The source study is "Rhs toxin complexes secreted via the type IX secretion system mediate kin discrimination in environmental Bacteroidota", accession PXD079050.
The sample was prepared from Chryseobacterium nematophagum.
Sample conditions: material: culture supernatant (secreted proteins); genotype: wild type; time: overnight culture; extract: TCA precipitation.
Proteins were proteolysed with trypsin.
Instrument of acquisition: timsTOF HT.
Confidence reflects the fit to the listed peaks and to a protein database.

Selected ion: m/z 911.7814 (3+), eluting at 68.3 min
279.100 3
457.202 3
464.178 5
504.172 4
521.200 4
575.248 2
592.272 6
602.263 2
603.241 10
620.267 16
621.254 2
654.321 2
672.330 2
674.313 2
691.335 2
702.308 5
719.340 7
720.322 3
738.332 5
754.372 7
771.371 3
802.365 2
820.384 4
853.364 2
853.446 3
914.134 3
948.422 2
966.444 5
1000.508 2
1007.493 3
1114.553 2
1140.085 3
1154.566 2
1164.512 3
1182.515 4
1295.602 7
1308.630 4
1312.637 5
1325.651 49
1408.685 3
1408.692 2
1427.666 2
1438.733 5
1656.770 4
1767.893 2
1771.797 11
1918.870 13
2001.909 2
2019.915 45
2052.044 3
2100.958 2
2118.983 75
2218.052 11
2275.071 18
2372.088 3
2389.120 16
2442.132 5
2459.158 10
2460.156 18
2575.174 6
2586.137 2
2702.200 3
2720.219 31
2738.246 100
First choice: SSTTDFVDISEIIPNNFVTYVTDR (90%)
PTMs: none
Formula: C121H185N29O43
Theoretical neutral mass: 2732.3181 Da
Share of listed intensity explained: 19%
Protein: RHS repeat protein (D1632_15390, A0A3M7L862)
Location: 720-743
Taxon: Chryseobacterium nematophagum
Precursor neutral mass: 2732.322 Da
Identified fragments:
b6-H2O 621.254
y11-H2O²⁺ 654.321
b7-H2O 720.322
b7 738.332
y6 754.372
b8 853.364
y7 853.446
b9-H2O 948.422
b9 966.444
y8 1000.508
y9 1114.553
b11-H2O 1164.512
b11 1182.515
b12 1295.602
y11-NH3 1308.630
y11 1325.651
b13 1408.685
y12 1438.733
y15 1767.893